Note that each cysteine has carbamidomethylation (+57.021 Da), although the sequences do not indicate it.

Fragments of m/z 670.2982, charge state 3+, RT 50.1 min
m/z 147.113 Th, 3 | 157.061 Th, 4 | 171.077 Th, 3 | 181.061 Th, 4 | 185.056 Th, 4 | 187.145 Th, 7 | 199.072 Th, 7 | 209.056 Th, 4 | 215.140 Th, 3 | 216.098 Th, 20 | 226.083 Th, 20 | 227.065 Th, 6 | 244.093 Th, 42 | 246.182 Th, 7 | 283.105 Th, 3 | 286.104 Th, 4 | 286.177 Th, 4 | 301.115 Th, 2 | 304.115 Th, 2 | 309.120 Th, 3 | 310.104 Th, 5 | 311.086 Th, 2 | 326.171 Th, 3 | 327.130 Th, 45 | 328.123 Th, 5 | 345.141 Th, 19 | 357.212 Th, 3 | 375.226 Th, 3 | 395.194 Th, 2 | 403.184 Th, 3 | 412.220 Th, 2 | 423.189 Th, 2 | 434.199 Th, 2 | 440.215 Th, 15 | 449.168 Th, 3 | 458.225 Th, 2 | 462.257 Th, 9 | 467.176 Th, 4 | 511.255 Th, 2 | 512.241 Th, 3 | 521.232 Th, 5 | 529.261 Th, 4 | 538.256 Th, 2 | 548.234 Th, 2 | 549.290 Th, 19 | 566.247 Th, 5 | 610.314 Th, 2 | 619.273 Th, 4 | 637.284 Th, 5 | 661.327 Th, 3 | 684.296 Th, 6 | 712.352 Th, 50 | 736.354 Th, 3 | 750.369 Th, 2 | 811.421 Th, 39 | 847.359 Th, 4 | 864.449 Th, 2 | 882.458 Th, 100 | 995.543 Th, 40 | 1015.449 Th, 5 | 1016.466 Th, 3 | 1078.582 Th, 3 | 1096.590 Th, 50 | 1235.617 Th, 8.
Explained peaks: 286.18 = b3, 434.20 = y4, 521.23 = y5, 684.30 = y6, 847.36 = y7, 1015.45 = y9
Candidate peptides: {"VVSSYEEAEPAYYSGSDR": "high"}
Mods: none
Formula: C87H125N21O34
Explained intensity: 4%
Species: Segatella baroniae
Probably mixed in: NETIAVYSSEVK, 2+, precursor 670.34. Ions: 147.11 = y1, 244.09 = b2, 246.18 = y2, 345.14 = b3, 375.23 = y3, 458.23 = b4, 462.26 = y4, 529.26 = b5, 549.29 = y5, 712.35 = y6, 811.42 = y7, 882.46 = y8, 995.54 = y9, 1096.59 = y10

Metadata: The sample originates from Segatella baroniae B14. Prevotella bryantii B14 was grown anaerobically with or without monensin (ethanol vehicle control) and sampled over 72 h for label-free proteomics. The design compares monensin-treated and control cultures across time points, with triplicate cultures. Sample conditions: strain: B14; material: cells; medium: M2-B. Enzymatic digestion was performed using trypsin. Spectra were acquired by HCD fragmentation; the instrument was Q Exactive HF.